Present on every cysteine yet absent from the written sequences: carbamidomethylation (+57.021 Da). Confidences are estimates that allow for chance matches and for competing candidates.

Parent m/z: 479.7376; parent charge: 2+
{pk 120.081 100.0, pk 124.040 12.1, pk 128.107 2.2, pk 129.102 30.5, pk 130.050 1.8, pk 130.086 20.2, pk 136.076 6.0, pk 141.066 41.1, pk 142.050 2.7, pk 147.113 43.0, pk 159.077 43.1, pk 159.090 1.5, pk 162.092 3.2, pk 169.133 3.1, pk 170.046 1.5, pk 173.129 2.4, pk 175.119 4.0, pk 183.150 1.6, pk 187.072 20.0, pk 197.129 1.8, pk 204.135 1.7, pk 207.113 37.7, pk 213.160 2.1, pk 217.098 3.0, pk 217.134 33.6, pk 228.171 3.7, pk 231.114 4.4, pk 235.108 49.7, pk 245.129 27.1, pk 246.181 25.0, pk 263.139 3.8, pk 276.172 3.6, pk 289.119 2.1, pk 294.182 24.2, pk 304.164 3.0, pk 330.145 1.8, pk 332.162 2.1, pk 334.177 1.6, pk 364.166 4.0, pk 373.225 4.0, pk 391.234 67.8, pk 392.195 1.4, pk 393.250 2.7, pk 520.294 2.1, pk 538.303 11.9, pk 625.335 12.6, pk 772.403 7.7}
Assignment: GEFSFPFK, 99%
Modifications: none; Chemical formula: C48H63N9O12; Monoisotopic mass: 957.4596 Da; Organism: Treponema denticola; Residues the ladder does not order: G1-E2
Peak labels:
mz,ion
120.081,Imm-F
391.234,y3
235.108,FS internal
159.077,a2
147.113,y1
207.113,FS-CO internal
217.134,FP-CO internal
129.102,y1-H2O
245.129,FP internal
294.182,y2
130.086,y1-NH3
187.072,b2
625.335,y5
538.303,y4
772.403,y6
373.225,y3-H2O
276.172,y2-H2O
304.164,y5-H2O++
217.098,FS-H2O internal
520.294,y4-H2O
332.162,SFP internal
392.195,FPF internal

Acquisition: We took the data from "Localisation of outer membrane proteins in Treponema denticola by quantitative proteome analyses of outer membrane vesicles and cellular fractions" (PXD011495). Organism: Treponema denticola ATCC 35405. The peptides come from proteins digested with trypsin. For these measurements the instrument was Q Exactive and fragmentation was done by HCD.